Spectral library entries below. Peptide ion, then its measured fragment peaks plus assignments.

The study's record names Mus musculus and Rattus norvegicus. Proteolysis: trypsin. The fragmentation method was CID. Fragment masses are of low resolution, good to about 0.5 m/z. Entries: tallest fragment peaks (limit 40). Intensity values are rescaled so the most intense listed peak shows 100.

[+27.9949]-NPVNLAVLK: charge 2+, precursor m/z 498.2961
	240.06 : 12 b2
	258.09 : 6
	260.16 : 12 y2
	311.24 : 18 a3
	321.91 : 10
	339.12 : 27 b3
	359.30 : 20 y3
	400.93 : 12
	402.23 : 30
	403.31 : 6
	418.69 : 11
	427.28 : 70 y8^2
	430.33 : 19 y4
	439.41 : 50
	449.24 : 21
	449.89 : 6
	453.24 : 12 b4
	457.52 : 7
	458.46 : 6
	467.29 : 14
	471.43 : 9
	515.31 : 49
	516.33 : 11
	543.40 : 15 y5
	546.02 : 8
	559.60 : 12
	566.34 : 16 b5
	623.98 : 8
	628.47 : 12
	637.36 : 19 b6
	640.44 : 8 y6-NH3
	657.47 : 100 y6
	667.53 : 49
	716.26 : 7
	736.47 : 15 b7
	756.49 : 14 y7
	800.48 : 6
	801.51 : 8
	849.48 : 9 b8
	864.46 : 13
Reliability: probable

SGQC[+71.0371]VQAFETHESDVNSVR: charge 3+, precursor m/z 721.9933
	441.21 : 7
	464.17 : 5
	521.83 : 7 y9^2
	563.33 : 6
	572.35 : 12 y10^2
	574.36 : 7 y5
	627.89 : 11 y11-H2O^2
	636.91 : 14 y11^2
	656.45 : 4
	668.07 : 26
	669.35 : 10
	670.91 : 4
	671.94 : 4
	674.12 : 21 b6 or y17^3
	676.31 : 5
	677.27 : 7
	681.17 : 4
	681.78 : 5
	686.31 : 5
	687.48 : 6
	690.46 : 5
	692.95 : 5
	695.13 : 10 b12^2
	736.87 : 4
	745.77 : 31 y13^2
	746.47 : 11
	775.72 : 4
	776.47 : 10 y7
	792.39 : 5
	801.16 : 48
	801.84 : 19
	810.05 : 51 y14^2
	841.81 : 4
	850.58 : 5
	859.61 : 58 y15^2
	880.47 : 4
	905.40 : 7 y8
	946.58 : 100 y16^2
	1017.54 : 4
	1042.49 : 4 y9
Reliability: probable